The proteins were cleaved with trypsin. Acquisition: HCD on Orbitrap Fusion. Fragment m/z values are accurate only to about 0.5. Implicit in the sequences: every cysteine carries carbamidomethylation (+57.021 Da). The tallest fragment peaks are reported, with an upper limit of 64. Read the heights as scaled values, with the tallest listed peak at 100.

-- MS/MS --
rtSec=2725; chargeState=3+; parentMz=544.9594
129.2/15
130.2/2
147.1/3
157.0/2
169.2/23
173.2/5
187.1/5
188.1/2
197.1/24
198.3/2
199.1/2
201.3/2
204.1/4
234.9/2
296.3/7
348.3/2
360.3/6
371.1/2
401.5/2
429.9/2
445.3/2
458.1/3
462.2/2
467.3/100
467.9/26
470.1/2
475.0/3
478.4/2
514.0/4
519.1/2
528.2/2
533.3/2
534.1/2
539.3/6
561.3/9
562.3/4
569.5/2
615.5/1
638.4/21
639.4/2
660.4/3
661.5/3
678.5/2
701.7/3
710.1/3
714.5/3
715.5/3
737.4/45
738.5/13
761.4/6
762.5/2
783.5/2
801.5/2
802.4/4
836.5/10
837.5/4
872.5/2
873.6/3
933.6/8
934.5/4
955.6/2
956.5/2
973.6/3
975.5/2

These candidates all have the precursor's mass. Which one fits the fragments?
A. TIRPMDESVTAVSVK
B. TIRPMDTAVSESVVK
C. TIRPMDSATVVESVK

Result: C, TIRPMDSATVVESVK.

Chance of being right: 99%
Peaks accounted for:
- y1, 147.1
- y5, 561.3
- y6, 660.4
- y7, 761.4
- y13++, 710.1
- b6, 714.5
- b7, 801.5
- b8, 872.5
- b9, 973.6
- y1-H2O, 129.2
- b2-H2O, 197.1
- a2, 187.1
- y5 iso1, 562.3
- y7 iso1, 762.5